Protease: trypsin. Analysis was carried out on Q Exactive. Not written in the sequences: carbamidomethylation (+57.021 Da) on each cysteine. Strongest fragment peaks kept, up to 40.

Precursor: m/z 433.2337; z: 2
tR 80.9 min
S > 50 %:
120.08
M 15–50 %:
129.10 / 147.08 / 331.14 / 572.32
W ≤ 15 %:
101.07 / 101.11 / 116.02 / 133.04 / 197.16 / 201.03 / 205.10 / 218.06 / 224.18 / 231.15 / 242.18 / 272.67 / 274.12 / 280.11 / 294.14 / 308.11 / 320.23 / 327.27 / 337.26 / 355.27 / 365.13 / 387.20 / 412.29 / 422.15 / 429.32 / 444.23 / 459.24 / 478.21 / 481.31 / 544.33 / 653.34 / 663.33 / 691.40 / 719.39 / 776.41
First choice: KLIGCFGA
Certainty: 99%
Modifications: only the fixed ones
Formula: C39H64N10O10S
Theoretical neutral mass: 864.4528 Da
Mass error: +0.1 ppm
Explained intensity: 77%
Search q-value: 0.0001
Neutral mass: 864.453 Da
Peak annotations:
- 101.11: a1
- 120.08: immonium F
- 133.04: immonium C(cam)
- 147.08: y2
- 205.10: FG internal
- 218.06: GC internal
- 224.18: b2-18
- 242.18: b2
- 280.11: CF-28 internal
- 294.14: y3
- 308.11: CF internal
- 327.27: a3
- 331.14: IGC internal
- 337.26: b3-18
- 355.27: b3
- 365.13: GCF internal
- 412.29: b4
- 422.15: GCFG internal
- 444.23: LIGC internal
- 478.21: IGCF internal
- 544.33: a5
- 572.32: b5
- 691.40: a6
- 719.39: b6
- 776.41: b7